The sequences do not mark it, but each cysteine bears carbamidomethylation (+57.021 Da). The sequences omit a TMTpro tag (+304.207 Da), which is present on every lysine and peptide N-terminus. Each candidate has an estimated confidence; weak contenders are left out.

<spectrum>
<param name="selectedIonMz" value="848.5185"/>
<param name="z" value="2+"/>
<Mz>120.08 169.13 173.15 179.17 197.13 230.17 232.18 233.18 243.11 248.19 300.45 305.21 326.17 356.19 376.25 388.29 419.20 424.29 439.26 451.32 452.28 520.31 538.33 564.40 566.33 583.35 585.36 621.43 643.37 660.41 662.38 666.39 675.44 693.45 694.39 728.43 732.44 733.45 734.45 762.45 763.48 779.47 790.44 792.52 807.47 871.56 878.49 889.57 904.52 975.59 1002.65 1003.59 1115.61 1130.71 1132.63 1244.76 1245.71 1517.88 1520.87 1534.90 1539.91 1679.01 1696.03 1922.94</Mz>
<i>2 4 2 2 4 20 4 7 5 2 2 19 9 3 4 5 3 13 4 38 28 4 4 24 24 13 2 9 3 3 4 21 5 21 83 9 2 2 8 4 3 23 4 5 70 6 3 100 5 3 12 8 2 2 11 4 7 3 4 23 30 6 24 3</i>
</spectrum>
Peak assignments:
mz,ion
451.32,y1
564.40,y2
693.45,y3
792.52,y4
889.57,y5
1002.65,y6
1130.71,y7
1244.76,y8
452.28,b1
566.33,b2
694.39,b3
807.47,b4
904.52,b5
1003.59,b6
1132.63,b7
1245.71,b8
675.44,y3-H2O
871.56,y5-H2O
790.44,b4-NH3
1115.61,b7-NH3
424.29,a1
538.33,a2
666.39,a3
779.47,a4
975.59,a6
1696.03,precursor
169.13,internal PV-CO
197.13,internal PV
243.11,internal NQ
326.17,internal PVE
356.19,internal NQL
439.26,internal LPVE
120.08,imm. F
305.21,intact tag
Rank 1: FNQLPVELK
Conf.: 99%
Monoisotopic mass: 1695.0216 Da
Mass error: +0.5 ppm
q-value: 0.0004
Source protein: Palmitoyl-protein thioesterase ABHD10, mitochondrial (ABHD10, Q9NUJ1)
Position in protein: 186-194
Species: Homo sapiens
Stretches of unproven order: none

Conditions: Sample origin: Homo sapiens. enzyme=trypsin. The instrument was Q Exactive HF-X. Fragment m/z values are singly charged equivalents where a charge could be assigned, and as recorded otherwise.